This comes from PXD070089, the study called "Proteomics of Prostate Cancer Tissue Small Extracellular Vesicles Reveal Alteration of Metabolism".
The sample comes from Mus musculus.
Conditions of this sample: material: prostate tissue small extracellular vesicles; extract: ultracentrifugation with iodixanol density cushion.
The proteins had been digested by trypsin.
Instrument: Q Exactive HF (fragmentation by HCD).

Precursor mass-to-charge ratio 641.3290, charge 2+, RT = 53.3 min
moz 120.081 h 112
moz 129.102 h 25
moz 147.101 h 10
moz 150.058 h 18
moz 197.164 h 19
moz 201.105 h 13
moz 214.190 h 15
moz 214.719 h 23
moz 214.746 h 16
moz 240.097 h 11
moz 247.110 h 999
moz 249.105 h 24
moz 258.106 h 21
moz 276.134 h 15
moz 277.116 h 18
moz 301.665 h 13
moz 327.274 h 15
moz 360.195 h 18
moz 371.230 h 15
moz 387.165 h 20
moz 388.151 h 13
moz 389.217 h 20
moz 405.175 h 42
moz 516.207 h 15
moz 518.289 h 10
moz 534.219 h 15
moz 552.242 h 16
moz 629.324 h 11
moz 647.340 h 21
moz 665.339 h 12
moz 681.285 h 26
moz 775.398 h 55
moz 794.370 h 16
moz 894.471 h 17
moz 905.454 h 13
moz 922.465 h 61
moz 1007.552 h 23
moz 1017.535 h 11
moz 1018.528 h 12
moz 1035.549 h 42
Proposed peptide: KIEFEQFLPM, 0.99
PTMs: none | Mass error: -3.2 ppm | Explained intensity: 86% | Bond coverage: 6 of 9 | From protein: Myosin light chain 1/3, skeletal muscle isoform (Myl1, P05977) | Residues: 101-110 | Specificity: one end was not made by the enzyme
Annotation:
y1 +M: 150.058
y2 +P: 247.110
y3 +L: 360.195
b3 +KIE: 371.230
b5 +FE: 647.340
b6 +Q: 775.398
b7 +F: 922.465
b8 +L: 1035.549
b5-H2O: 629.324
b8-H2O: 1017.535
b8-NH3: 1018.528
a2: 214.190
a7: 894.471
a8: 1007.552
internal-EQ-H2O: 240.097
internal-EQ: 258.106
internal-QF: 276.134
internal-EF: 277.116
internal-FEQ-H2O: 387.165
internal-QFL: 389.217
internal-FEQ: 405.175
internal-EFEQ: 534.219
internal-FEQF: 552.242
imm F: 120.081